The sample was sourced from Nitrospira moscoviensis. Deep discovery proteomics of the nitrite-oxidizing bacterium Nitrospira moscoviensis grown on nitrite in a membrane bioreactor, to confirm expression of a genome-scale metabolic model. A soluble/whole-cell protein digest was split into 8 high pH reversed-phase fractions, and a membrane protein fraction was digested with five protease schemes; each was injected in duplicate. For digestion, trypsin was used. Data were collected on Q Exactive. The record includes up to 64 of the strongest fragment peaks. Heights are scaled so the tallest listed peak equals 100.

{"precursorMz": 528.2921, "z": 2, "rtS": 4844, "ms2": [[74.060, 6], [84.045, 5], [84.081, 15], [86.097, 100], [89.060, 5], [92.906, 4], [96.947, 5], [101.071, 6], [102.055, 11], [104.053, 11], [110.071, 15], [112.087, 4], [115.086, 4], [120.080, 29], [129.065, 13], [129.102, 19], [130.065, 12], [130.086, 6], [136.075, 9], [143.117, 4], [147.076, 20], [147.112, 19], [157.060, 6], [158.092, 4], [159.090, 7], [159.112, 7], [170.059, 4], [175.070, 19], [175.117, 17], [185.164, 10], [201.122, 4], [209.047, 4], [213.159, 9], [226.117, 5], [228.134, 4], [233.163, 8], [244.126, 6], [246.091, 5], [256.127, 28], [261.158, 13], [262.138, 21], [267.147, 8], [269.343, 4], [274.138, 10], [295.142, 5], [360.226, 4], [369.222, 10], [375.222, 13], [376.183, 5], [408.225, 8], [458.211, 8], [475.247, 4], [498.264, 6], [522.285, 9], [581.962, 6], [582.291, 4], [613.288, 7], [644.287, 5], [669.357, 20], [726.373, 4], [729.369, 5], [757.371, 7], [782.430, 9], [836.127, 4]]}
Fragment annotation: y1 = 147.112; y2 = 262.138; y3 = 375.222; y4 = 522.285; y5 = 669.357; b2 = 175.070; b3 = 274.138; y1-18 = 129.102; y1-17 = 130.086; y2-18 = 244.126; b2-18 = 157.060; b3-18 = 256.127; a2 = 147.076; int(VL-28) = 185.164; int(VL) = 213.159; int(LF-28) = 233.163; int(LF) = 261.158; int(FF-28) = 267.147; int(FF) = 295.142; int(VLF) = 360.226; int(FLD) = 376.183; int(LFF) = 408.225; immonium K-17 = 84.081; immonium L/I = 86.097; immonium F = 120.080
Top candidate: SSVLFFLDK [99%]
Modified residues: none
Calculated monoisotopic mass: 1054.5699 Da
Explained intensity: 62%
Taxon: Nitrospira moscoviensis
Residues the ladder does not order: none
Further peaks fit a co-eluting peptide: RWDWLVIDEPPR [z=3] - y1 = 175.117; y3 = 369.222; b3 = 458.211; y4 = 498.264; y5 = 613.288; b4 = 644.287; y6 = 726.373; b5 = 757.371